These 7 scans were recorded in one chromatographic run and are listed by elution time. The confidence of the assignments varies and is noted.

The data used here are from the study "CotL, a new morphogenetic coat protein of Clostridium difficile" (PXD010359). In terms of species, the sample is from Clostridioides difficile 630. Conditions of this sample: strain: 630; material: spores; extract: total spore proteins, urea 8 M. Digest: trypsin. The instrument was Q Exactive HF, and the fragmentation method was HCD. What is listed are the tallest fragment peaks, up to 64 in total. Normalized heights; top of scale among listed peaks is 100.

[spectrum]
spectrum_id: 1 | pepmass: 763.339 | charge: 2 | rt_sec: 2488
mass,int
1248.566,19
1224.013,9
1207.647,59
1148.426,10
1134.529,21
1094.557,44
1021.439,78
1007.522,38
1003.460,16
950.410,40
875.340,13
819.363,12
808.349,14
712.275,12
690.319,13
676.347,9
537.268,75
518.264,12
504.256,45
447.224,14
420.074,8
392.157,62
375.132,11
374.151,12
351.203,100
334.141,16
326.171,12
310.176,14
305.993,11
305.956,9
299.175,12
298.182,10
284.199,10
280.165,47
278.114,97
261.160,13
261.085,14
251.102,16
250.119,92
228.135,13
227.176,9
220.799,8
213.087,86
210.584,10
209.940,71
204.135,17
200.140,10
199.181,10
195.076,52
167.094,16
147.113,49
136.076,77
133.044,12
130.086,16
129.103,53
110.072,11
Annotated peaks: 278.11 is b(2), 250.12 is a(2), 1021.44 is y(8), 136.08 is imm(Y), 392.16 is b(3), 129.10 is y(1)-H2O, 147.11 is y(1), 504.26 is y(3), 950.41 is y(7), 1134.53 is y(9), 1248.57 is y(10), 130.09 is y(1)-NH3, 261.09 is b(2)-NH3, 310.18 is y(2), 690.32 is y(5), 228.14 is internal NL, 819.36 is y(6), 375.13 is b(3)-NH3, 110.07 is imm(H), 200.14 is internal NL-CO
Candidate peptides:
  NYNLAMEADH[Carbamidomethyl]YK, medium, 75%

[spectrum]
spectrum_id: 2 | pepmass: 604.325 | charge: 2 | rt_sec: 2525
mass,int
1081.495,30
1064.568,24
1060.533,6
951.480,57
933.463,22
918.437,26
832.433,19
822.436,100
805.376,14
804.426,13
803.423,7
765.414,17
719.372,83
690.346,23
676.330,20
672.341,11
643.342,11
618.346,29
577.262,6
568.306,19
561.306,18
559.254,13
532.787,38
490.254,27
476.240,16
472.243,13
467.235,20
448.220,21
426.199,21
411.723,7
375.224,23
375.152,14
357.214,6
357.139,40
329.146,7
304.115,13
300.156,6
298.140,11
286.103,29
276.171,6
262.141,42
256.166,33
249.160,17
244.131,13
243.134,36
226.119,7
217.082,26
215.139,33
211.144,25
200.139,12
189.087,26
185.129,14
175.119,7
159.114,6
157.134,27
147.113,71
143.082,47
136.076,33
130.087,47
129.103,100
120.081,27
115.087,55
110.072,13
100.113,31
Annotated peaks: 129.10 is y(1)-H2O, 822.44 is y(7), 147.11 is y(1), 951.48 is y(8), 115.09 is a(2), 130.09 is y(1)-NH3, 143.08 is b(2), 262.14 is y(2), 532.79 is y(9)++, 243.13 is internal LE, 215.14 is internal LE-CO, 256.17 is b(3), 618.35 is y(5), 157.13 is internal AL-CO, 490.25 is y(4), 120.08 is imm(F), 1064.57 is y(9), 375.22 is y(3), 933.46 is y(8)-H2O, 448.22 is internal GFKD, 467.24 is y(8)-H2O++, 832.43 is b(8), 568.31 is y(10)++, 765.41 is y(6), 476.24 is y(8)++, 185.13 is internal AL, 804.43 is y(7)-H2O, 244.13 is y(2)-H2O, 472.24 is y(4)-H2O, 411.72 is y(7)++, 1060.53 is b(10), 300.16 is internal LEG, 276.17 is internal FK, 357.21 is y(3)-H2O
Candidate peptides:
  AALEGFKDIDK via the M+1 peak, high, 99%

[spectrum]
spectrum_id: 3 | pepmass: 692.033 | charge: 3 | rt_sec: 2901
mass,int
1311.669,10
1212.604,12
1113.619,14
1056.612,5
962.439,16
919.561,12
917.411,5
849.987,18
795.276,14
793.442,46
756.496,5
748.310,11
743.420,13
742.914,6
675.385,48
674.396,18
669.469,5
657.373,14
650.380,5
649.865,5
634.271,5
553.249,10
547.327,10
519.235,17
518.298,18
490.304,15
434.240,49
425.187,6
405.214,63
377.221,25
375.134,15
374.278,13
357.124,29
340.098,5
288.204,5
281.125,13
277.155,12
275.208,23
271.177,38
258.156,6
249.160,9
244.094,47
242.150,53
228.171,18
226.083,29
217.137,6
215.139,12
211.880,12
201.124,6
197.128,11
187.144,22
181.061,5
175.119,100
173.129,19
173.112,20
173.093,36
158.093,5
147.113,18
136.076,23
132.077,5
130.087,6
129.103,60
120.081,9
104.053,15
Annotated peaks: 129.10 is y(1)-H2O, 244.09 is b(2), 793.44 is y(15)++, 226.08 is b(2)-H2O, 357.12 is b(3)-H2O, 275.21 is y(2), 136.08 is imm(Y), 147.11 is y(1), 849.99 is y(16)++, 375.13 is b(3), 104.05 is imm(M), 374.28 is y(3), 743.42 is y(14)++ isotope, 919.56 is y(8), 742.91 is y(14)++, 130.09 is y(1)-NH3, 649.87 is y(12)++, 1056.61 is y(9), 756.50 is y(7), 669.47 is y(6)
Candidate peptides:
  ENMITVSNAGHYSPVVVKK via the M+1 peak, high, 99%

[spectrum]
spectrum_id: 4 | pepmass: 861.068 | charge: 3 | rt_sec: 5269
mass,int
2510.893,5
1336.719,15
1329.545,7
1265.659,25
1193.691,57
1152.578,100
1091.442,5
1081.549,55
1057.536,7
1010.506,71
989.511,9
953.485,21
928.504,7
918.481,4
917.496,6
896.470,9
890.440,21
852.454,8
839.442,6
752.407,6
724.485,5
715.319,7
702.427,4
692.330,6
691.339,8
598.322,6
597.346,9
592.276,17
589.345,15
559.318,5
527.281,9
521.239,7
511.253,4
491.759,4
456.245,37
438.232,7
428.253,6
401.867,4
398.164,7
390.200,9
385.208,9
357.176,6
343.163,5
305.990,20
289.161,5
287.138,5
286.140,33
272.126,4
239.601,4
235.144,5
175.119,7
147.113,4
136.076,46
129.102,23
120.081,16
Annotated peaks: 1152.58 is y(11), 136.08 is imm(Y), 286.14 is internal DLG, 129.10 is y(1)-H2O, 890.44 is y(9), 592.28 is y(6), 390.20 is y(4), 989.51 is y(10), 691.34 is y(7), 521.24 is y(5), 1329.55 is b(12), 147.11 is y(1)
Candidate peptides:
  KDLGMMAM[Oxidation]TYGNVYVAQVAMGADK via the M+1 peak, very low, 30%
  KDLGMM[Oxidation]AMTYGNVYVAQVAMGADK via the M+1 peak, very low, 30%
  KDLGM[Oxidation]MAMTYGNVYVAQVAMGADK via the M+1 peak, very low, 20%
  KDLGM[Oxidation]MAMTYGN[Deamidated]VYVAQVAMGADK, very low, 10%

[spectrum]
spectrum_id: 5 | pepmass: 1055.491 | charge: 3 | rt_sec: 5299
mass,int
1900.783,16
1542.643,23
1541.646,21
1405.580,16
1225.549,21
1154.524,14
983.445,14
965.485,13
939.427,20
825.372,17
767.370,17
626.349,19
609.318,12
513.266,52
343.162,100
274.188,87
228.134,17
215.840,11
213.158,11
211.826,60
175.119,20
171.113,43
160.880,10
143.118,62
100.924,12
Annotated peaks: 343.16 is internal IND, 274.19 is y(2), 143.12 is a(2), 513.27 is b(5), 171.11 is b(2), 1542.64 is y(13), 175.12 is y(1), 939.43 is y(8), 626.35 is b(6), 825.37 is y(7), 228.13 is internal IN, 1405.58 is y(12), 983.45 is y(17)++, 965.49 is b(9)-NH3, 609.32 is b(6)-NH3, 213.16 is internal VI
Candidate peptides:
  AVINDILNEESPNLVHGYMN[Deamidated]NSGYEDVR via the M+1 peak, medium, 75%
  AVINDILNEESPNLVHGYMNN[Deamidated]SGYEDVR via the M+1 peak, very low, 10%
  AVINDILNEESPN[Deamidated]LVHGYMNNSGYEDVR via the M+1 peak, very low, 5%

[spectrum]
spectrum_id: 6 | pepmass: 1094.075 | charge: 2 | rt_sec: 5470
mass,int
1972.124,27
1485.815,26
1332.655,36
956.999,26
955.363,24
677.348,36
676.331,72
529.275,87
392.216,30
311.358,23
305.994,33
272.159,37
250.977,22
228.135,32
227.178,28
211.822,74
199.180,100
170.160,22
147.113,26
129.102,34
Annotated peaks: 199.18 is a(2), 529.28 is y(5), 676.33 is y(6), 1332.66 is y(12), 129.10 is y(1)-H2O, 228.14 is internal NL, 392.22 is y(4), 227.18 is b(2), 147.11 is y(1)
Candidate peptides:
  IITGLENLDDDIVVFHSGTK via the M+1 peak, fairly high, 90%

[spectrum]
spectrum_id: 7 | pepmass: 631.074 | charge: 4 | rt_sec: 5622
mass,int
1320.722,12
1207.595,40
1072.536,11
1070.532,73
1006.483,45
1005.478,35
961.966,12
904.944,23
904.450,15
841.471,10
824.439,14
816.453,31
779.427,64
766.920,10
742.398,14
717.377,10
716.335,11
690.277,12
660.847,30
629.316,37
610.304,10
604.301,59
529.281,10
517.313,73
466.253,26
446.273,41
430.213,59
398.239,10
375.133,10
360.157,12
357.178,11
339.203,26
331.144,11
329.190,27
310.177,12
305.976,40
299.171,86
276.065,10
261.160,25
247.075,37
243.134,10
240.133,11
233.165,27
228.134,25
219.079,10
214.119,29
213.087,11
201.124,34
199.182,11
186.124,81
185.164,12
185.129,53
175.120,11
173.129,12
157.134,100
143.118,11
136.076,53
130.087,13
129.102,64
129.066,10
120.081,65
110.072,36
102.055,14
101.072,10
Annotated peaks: 157.13 is a(2), 299.17 is b(3), 186.12 is internal NV-CO, 1070.53 is y(10), 604.30 is y(11)++, 136.08 is imm(Y), 185.13 is b(2), 1207.60 is y(11), 629.32 is y(5), 110.07 is imm(H), 1005.48 is y(18)++, 201.12 is internal LS, 660.85 is y(12)++, 214.12 is internal NV, 329.19 is y(3), 466.25 is y(4), 228.13 is internal LN, 904.94 is y(16)++ isotope, 904.45 is y(16)++, 742.40 is y(6), 824.44 is y(15)++, 173.13 is internal LS-CO, 961.97 is y(17)++, 175.12 is y(1), 276.07 is internal DC[Carbamidomethyl], 766.92 is y(14)++, 375.13 is internal C[Carbamidomethyl]DV, 398.24 is b(4), 717.38 is y(13)++, 841.47 is y(7)
Candidate peptides:
  ALNVLSDC[Carbamidomethyl]DVLLHGGDVLYHGPR via the M+1 peak, high, 99%